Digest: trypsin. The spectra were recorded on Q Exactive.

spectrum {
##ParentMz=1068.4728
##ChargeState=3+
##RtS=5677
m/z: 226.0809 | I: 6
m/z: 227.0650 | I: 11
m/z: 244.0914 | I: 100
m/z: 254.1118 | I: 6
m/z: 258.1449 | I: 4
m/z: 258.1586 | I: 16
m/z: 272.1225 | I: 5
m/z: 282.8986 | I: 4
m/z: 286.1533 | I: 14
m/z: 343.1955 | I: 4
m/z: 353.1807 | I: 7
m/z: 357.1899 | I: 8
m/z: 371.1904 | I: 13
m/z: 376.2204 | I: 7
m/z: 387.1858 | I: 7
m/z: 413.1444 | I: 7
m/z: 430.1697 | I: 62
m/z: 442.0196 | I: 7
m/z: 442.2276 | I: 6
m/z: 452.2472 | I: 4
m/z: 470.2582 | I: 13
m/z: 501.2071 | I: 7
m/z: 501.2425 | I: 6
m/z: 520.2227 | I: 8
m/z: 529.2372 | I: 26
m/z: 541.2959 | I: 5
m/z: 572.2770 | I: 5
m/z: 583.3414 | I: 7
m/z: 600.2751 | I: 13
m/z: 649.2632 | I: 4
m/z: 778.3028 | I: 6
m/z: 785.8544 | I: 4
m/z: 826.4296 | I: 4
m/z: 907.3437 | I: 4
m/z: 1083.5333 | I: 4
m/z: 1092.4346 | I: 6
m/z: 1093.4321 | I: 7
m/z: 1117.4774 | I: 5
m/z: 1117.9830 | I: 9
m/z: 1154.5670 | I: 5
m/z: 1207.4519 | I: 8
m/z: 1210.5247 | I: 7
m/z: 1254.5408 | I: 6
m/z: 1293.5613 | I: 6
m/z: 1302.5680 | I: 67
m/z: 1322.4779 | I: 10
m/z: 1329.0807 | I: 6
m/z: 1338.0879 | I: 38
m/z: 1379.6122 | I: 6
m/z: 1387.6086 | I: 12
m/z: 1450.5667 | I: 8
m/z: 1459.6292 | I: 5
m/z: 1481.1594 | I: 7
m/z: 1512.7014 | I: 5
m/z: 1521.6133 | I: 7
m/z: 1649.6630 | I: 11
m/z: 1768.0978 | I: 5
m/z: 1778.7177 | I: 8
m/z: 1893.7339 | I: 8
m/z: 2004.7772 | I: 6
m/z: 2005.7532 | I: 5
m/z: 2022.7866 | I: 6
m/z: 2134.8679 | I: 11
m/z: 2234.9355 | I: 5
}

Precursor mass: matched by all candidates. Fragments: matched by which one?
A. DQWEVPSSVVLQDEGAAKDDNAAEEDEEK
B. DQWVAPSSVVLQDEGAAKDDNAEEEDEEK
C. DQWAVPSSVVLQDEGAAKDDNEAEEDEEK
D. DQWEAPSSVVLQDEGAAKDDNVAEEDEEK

Answer: B, DQWVAPSSVVLQDEGAAKDDNAEEEDEEK. Number of matched b and y ions: 6 for A, 22 for B, 20 for C and 6 for D.

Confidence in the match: very high
Assigned peaks: 226.0809 is b2-H2O; 227.0650 is b2-NH3; 244.0914 is b2; 254.1118 is internal-PSS-H2O; 258.1449 is y2-H2O; 258.1586 is internal-WV-CO; 272.1225 is internal-PSS; 286.1533 is internal-WV; 357.1899 is internal-WVA; 371.1904 is internal-PSSV; 387.1858 is y3-H2O; 413.1444 is b3-NH3; 430.1697 is b3; 470.2582 is internal-PSSVV; 501.2425 is a4; 520.2227 is y4; 529.2372 is b4; 572.2770 is a5; 583.3414 is internal-PSSVVL; 600.2751 is b5; 649.2632 is y5; 778.3028 is y6; 907.3437 is y7; 1092.4346 is y9; 1093.4321 is y9 isotope; 1117.4774 is y20(2+); 1117.9830 is y20(2+) isotope; 1207.4519 is y10; 1210.5247 is y22(2+); 1293.5613 is y24-H2O(2+); 1302.5680 is y24(2+); 1322.4779 is y11; 1329.0807 is y25-H2O(2+); 1338.0879 is y25(2+); 1387.6086 is y26(2+); 1450.5667 is y12; 1521.6133 is y13; 1649.6630 is y15; 1778.7177 is y16; 1893.7339 is y17; 2004.7772 is y18-NH3; 2134.8679 is y19